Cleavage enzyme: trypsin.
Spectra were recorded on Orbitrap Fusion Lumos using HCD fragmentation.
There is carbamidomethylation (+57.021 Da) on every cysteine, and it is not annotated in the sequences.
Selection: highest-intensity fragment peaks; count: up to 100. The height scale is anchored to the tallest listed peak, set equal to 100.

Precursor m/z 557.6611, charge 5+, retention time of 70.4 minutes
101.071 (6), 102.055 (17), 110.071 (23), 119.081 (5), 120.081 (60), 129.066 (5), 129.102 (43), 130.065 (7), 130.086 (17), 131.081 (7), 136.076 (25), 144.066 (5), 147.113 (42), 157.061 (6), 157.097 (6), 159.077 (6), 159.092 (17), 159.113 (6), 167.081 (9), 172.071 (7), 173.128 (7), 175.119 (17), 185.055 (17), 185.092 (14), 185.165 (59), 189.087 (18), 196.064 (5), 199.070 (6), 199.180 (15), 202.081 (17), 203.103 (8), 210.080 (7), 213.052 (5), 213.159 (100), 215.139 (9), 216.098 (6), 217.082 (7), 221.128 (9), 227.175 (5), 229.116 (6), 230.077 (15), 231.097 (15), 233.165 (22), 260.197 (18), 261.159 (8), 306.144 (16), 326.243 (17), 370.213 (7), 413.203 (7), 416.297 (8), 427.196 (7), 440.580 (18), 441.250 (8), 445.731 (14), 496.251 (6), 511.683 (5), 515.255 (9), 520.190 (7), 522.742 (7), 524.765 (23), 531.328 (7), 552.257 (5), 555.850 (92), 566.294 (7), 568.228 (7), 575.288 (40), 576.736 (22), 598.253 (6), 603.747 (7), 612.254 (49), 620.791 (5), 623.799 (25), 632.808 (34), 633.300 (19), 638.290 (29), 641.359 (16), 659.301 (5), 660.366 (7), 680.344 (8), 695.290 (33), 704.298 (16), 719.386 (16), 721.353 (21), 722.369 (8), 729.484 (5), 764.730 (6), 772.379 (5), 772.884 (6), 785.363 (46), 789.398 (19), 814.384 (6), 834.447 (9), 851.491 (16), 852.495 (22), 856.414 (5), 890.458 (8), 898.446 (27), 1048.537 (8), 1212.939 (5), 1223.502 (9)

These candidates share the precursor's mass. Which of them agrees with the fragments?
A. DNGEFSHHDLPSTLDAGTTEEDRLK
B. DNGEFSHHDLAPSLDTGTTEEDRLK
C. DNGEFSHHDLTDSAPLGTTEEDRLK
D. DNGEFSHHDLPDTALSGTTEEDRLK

Answer: B, DNGEFSHHDLAPSLDTGTTEEDRLK. Ion matches (b and y): 14 for A, 19 for B, 14 for C and 14 for D.

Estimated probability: 0.99
Interpreted peaks: 102.06 imm. E, 110.07 imm. H, 120.08 imm. F, 129.10 y(1)-H2O, 130.09 y(1)-NH3, 147.11 y(1), 202.08 a(2), 213.05 b(2)-NH3, 230.08 b(2), 260.20 y(2), 413.20 int. PSLD, 416.30 y(3), 445.73 y(7)^2, 496.25 y(8)^2, 511.68 b(9)-NH3^2, 520.19 b(9)^2, 524.77 y(9)^2, 531.33 y(4), 566.29 y(10)-H2O^2, 568.23 b(10)-NH3^2, 575.29 y(10)^2, 576.74 b(10)^2, 603.75 b(11)-NH3^2, 612.25 b(11)^2, 623.80 y(11)-H2O^2, 632.81 y(11)^2, 660.37 y(5), 680.34 y(12)-H2O^2, 695.29 b(13)-H2O^2, 704.30 b(13)^2, 772.38 y(6)-NH3, 772.88 y(14)-NH3^2, 789.40 y(6), 890.46 y(7), 1048.54 y(9), 1223.50 b(11)